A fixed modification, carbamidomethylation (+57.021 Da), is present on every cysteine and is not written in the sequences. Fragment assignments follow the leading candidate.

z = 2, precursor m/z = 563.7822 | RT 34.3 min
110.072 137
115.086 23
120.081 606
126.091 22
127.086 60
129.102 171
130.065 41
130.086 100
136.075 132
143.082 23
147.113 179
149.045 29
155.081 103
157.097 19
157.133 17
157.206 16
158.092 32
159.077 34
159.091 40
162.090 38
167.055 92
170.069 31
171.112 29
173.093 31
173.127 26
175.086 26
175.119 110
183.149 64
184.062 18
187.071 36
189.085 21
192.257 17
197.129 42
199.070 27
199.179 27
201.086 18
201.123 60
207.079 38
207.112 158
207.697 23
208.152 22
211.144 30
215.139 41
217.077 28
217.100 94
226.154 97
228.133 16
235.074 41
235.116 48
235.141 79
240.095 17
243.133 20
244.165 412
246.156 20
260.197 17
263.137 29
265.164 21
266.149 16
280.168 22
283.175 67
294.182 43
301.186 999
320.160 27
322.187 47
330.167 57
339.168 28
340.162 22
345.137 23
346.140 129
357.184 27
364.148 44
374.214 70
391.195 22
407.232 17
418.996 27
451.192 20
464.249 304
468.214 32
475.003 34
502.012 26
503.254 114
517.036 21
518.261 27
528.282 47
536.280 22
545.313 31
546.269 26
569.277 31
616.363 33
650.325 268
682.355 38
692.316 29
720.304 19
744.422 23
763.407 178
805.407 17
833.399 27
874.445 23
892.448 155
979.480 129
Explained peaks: immonium F = 120.081, y1-NH3 = 158.092, y1 = 175.119, a2 = 207.112, b2-H2O = 217.100, y2 = 246.156, int. SEL = 330.167, b3-H2O = 346.140, y3-NH3 = 357.184, b3 = 364.148, y3 = 374.214, y4 = 503.254, int. LFEQ = 518.261, y5 = 650.325, y6 = 763.407, y7-H2O = 874.445, y7 = 892.448, y8 = 979.480
Rank 1: FSELFEQAR
Certainty: near certain
Mods: none
Mass error: +3.9 ppm
Explained intensity: 32%
Bonds covered: 8 of 8
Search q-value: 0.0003
Observed mass: 1125.550 Da
Order not fixed by the main ion series: none

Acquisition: The proteins were cleaved with trypsin. MS instrument: Q Exactive | fragmentation: HCD.